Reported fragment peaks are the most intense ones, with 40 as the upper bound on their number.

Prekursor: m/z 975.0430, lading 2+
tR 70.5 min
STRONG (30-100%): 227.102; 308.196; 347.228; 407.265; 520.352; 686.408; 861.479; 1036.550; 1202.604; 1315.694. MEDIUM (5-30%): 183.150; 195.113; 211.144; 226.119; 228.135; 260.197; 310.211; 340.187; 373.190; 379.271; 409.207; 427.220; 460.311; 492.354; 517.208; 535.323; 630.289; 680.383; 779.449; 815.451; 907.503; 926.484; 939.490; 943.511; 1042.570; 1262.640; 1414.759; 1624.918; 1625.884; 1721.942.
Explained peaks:
  686.408 y6
  407.265 int(VPPL)
  861.479 y15(2+)
  308.196 int(PPL)
  1315.694 y11
  347.228 y3
  1202.604 y10
  227.102 int(EP)
  520.352 int(PPLVL)
  1624.918 y14
  907.503 b9
  310.211 int(PLV)
  211.144 int(PL)
  535.323 b6
  183.150 int(PL-CO)
  460.311 y4
  680.383 int(PPLVLC(cam))
  1414.759 y12
  260.197 y2
  1042.570 y9
  943.511 y8
  815.451 y7
  228.135 b3
  1721.942 y15
  340.187 int(PEL)
  926.484 y8-NH3
  517.208 int(C(cam)VQE)
  427.220 int(PELS)
  373.190 int(VLC(cam))
  195.113 int(PP)
Peptide call: GAVPPLVLC(cam)VQEPELSLK, very high
Molecular formula: C88H149N21O26S | Calculated mass: 1948.0703 Da | Precursor error: +0.6 ppm | Explained intensity: 79% | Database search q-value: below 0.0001 | Source protein: Sperm-associated antigen 6 (LMXM_20_1400, E9AUS9) | Position in protein: 167-184 | Protein's organism: Leishmania mexicana | Observed mass: 1948.071 Da

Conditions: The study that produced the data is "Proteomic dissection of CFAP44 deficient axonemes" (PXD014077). organism=Leishmania mexicana MHOM/GT/2001/U1103. Recorded for this sample: strain: MHOM/GT/2001/U1103 Cas9 T7; material: flagellar skeletons (axonemes) of promastigotes; genotype: parental (Cas9 T7); extract: detergent- and salt-insoluble flagellar skeleton fraction. Digested with trypsin. The instrument in this experiment was Q Exactive; ions were fragmented by HCD.